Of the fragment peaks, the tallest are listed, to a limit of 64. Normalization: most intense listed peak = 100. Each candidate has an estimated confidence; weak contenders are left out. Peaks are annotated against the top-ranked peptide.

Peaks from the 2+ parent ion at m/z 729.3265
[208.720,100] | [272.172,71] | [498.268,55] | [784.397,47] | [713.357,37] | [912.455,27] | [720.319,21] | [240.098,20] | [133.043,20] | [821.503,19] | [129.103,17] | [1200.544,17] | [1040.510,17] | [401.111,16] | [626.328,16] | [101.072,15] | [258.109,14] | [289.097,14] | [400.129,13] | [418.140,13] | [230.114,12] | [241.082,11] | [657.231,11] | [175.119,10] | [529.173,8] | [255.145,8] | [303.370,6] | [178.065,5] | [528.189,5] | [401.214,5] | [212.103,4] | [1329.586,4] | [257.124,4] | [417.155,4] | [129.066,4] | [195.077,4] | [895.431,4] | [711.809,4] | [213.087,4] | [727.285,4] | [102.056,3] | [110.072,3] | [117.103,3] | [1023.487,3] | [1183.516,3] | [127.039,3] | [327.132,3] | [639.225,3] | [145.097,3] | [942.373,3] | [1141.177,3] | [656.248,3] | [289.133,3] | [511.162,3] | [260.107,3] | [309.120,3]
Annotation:
- 175.119: y1 +R
- 272.172: y2 +P
- 401.214: y3 +E
- 498.268: y4 +P
- 626.328: y5 +Q
- 713.357: y6 +S
- 784.397: y7 +A
- 912.455: y8 +Q
- 1040.510: y9 +Q
- 1200.544: y10 +C(+57.02)
- 1329.586: y11 +E
- 258.109: b2 +QE
- 418.140: b3 +C(+57.02)
- 255.145: y2-NH3
- 895.431: y8-NH3
- 1023.487: y9-NH3
- 1183.516: y10-NH3
- 240.098: b2-H2O
- 241.082: b2-NH3
- 400.129: b3-H2O
- 401.111: b3-NH3
- 528.189: b4-H2O
- 529.173: b4-NH3
- 656.248: b5-H2O
- 657.231: b5-NH3
- 727.285: b6-H2O
- 942.373: b8-H2O
- 101.072: a1
- 230.114: a2
- 720.319: p-H2O^2
- 257.124: QQ internal
- 289.097: C(+57.02)Q internal
- 417.155: C(+57.02)QQ internal
- 102.056: immonium E
- 133.043: immonium C(cam)
Best hit: QEC(+57.02)QQASQPEPR 0.99
Monoisotopic mass: 1456.6365 Da; Error: +1.3 ppm; Explained intensity: 73%; Bonds covered: 11 of 11; Order taken from the database: none

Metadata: Derived from Macrostomum lignano. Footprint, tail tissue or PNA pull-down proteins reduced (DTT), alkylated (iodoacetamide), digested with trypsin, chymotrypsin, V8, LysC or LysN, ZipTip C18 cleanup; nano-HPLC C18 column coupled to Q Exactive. Sample conditions: strain: DV1; material: tail tissue; extract: deglycosylated. Digest: trypsin. Fragmentation by HCD; spectra measured on Q Exactive.